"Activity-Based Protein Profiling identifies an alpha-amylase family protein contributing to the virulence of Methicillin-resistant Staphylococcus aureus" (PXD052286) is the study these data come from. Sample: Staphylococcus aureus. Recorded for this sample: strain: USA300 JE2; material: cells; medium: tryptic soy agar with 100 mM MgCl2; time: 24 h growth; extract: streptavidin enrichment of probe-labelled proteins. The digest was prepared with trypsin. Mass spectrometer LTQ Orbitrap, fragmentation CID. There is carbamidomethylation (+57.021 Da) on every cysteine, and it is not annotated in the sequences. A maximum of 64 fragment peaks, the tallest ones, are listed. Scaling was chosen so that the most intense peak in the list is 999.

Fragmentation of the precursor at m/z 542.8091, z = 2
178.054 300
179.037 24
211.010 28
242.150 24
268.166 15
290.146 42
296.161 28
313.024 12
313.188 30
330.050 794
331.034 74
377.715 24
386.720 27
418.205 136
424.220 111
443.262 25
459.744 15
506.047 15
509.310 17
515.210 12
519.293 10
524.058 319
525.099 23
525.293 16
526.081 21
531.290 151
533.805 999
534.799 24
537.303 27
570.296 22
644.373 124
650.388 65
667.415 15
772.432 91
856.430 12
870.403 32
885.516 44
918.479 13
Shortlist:
1. QAIQLLQDR (prob. 99%)
Formula: C46H81N15O15; Error: -0.0 ppm; Cleavages seen: 6 of 8; Source protein: N5-carboxyaminoimidazole ribonucleotide synthase (purK, Q99V32); Position in protein: 100-108; Organism: Staphylococcus aureus; Peptide ends: one end was not made by the enzyme
Peak assignments: 533.805 precursor-H2O++; 531.290 y4; 418.205 y3; 644.373 y5; 424.220 b4-NH3; 772.432 y6; 650.388 b6-NH3; 885.516 y7; 290.146 y2; 313.188 b3; 296.161 b3-NH3; 537.303 b5-NH3; 386.720 y6++; 443.262 y7++; 242.150 int. IQ; 377.715 y6-H2O++; 667.415 b6